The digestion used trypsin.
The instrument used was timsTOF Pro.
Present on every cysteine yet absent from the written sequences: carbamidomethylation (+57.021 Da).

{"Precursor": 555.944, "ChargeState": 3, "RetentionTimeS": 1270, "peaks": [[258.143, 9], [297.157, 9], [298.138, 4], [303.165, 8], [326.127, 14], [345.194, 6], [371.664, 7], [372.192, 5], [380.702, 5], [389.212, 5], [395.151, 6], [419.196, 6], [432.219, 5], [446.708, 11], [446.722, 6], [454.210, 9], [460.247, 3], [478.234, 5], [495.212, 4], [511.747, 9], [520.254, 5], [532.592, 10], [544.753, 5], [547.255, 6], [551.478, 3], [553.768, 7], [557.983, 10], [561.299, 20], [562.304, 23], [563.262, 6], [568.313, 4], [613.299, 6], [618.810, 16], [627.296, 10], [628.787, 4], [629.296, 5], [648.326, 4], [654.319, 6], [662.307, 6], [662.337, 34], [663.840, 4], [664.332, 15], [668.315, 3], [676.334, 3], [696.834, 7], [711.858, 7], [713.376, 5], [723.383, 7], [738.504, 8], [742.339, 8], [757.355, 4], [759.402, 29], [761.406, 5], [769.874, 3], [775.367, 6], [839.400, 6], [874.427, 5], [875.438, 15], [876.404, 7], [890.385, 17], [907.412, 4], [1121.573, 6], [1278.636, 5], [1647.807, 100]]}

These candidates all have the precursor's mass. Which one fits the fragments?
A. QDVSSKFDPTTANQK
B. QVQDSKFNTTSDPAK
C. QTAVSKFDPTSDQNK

A (QDVSSKFDPTTANQK).

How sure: almost certain
Assigned peaks: 662.337: y6+, 759.402: y7+, 561.299: y5+, 890.385: b8-NH3+, 618.810: y11++, 258.143: y2-NH3+, 454.210: b8++, 303.165: internal SSK, 711.858: y13++, 775.367: b7-NH3+, 389.212: y3+, 544.753: b10-NH3++, 372.192: y3-NH3+, 874.427: y8+, 907.412: b8+, 460.247: y4+